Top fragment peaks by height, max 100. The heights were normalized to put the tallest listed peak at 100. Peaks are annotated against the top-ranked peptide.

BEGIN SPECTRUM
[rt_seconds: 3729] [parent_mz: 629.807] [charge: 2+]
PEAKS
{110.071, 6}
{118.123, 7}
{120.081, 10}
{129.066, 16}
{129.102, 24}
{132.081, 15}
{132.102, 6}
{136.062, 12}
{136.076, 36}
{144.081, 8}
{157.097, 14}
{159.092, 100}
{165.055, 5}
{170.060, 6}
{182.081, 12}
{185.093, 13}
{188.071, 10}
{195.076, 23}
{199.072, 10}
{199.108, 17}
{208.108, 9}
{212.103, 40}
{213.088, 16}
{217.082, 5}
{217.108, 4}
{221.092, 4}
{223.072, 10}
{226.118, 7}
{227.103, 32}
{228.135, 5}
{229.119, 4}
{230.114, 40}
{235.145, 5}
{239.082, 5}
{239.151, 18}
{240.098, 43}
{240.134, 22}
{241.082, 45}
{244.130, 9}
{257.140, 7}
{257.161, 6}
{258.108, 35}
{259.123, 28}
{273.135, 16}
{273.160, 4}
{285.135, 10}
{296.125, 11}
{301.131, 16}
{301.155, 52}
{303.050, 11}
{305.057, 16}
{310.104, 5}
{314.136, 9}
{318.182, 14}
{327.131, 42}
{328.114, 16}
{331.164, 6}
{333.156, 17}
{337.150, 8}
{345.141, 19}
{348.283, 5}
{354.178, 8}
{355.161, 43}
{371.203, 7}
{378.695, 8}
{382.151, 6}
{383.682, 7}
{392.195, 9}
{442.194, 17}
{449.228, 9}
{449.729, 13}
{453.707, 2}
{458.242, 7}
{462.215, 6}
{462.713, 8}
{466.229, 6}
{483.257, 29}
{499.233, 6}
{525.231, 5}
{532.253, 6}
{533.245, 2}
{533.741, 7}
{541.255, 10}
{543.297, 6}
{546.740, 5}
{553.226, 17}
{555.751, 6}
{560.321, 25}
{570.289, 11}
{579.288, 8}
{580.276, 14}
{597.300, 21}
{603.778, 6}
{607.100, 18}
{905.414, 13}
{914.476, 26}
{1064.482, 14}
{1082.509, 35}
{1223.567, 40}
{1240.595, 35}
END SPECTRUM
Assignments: 132.102 y1 | 318.182 y2 | 560.321 y4 | 914.476 y7 | 258.108 b2 | 345.141 b3 | 442.194 b4 | 543.297 y4-NH3 | 449.228 y7-NH3++ | 240.098 b2-H2O | 241.082 b2-NH3 | 327.131 b3-H2O | 328.114 b3-NH3 | 553.226 b5-H2O | 462.215 b8-H2O++ | 555.751 b9-NH3++ | 230.114 a2 | 296.125 internal ESP-H2O | 314.136 internal ESP | 337.150 internal PEQ-H2O | 355.161 internal PEQ | 371.203 internal QKN | 483.257 internal PEQK | 597.300 internal PEQKN | 159.092 W immonium
Sequence: QESPEQKNWL
P(correct): 0.99
Lower-ranked matches: none in contention
Modified residues: none; Molecular formula: C55H83N15O19; Calculated mass: 1257.5990 Da; Matched intensity: 39%; Backbone bonds with an ion: 6 of 9; From protein: Band 4.1-like protein 2 (EPB41L2, O43491); Location: 264-273; Species: Homo sapiens; Neutral mass: 1257.599 Da

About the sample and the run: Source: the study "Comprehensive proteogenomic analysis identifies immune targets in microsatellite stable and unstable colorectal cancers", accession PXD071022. The sample analysed here came from Homo sapiens. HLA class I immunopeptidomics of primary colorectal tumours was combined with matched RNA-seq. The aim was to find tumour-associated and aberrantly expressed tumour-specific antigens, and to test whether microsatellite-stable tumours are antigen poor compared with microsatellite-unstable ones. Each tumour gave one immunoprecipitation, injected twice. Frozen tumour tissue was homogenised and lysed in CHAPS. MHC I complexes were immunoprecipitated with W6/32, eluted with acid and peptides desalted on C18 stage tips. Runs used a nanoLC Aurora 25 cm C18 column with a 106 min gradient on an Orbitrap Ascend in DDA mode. Sample details: material: primary tumor tissue (sigmoid colon); clinical group: colon adenocarcinoma; extract: HLA class I peptides (W6/32 immunoprecipitation). Data were acquired on peptides that had not been treated with a protease. The instrument was Orbitrap Ascend.